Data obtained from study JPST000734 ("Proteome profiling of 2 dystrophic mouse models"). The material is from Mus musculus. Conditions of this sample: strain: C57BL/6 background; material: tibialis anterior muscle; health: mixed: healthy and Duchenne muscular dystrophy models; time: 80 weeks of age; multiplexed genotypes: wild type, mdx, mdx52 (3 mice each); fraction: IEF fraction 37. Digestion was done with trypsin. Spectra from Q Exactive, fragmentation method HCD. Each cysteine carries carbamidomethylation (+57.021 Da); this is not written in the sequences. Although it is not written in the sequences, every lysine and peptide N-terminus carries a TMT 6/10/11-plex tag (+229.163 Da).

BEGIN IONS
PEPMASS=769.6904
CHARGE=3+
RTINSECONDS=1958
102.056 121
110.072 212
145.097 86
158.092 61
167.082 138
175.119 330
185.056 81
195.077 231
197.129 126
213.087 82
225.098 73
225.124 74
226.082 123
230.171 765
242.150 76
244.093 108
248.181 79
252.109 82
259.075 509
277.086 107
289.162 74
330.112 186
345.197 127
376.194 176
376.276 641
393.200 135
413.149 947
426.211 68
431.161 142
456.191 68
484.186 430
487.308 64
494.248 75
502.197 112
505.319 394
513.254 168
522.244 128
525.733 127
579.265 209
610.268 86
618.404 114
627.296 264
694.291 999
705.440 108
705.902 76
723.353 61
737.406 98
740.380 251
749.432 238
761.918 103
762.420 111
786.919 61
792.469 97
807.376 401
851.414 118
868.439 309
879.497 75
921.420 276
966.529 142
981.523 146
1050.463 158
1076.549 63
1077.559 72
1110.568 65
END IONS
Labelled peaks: y(1) +R (175.119), y(2) +N (289.162), y(3) +S (376.194), y(4) +H (513.254), y(5) +N (627.296), y(6) +L (740.380), y(7) +Q (868.439), y(8) +I (981.523), y(9) +E (1110.568), b(1) +M[Dioxidation] (393.200), b(2) +E (522.244), b(3) +G (579.265), b(4) +D (694.291), b(5) +L (807.376), b(6) +N (921.420), b(7) +E (1050.463), y(1)-NH3 (158.092), y(5)-NH3 (610.268), y(6)-NH3 (723.353), y(7)-NH3 (851.414), y(7)-NH3(2+) (426.211), a(2) (494.248), imm. E (102.056), imm. H (110.072), whole tag (230.171)
Proposed peptide: M[Dioxidation]EGDLNEM[Oxidation]EIQLNHSNR, probable
Matched intensity: 46%; Bond coverage: 16 of 16; Measured neutral mass: 2306.049 Da; Order taken from the database: none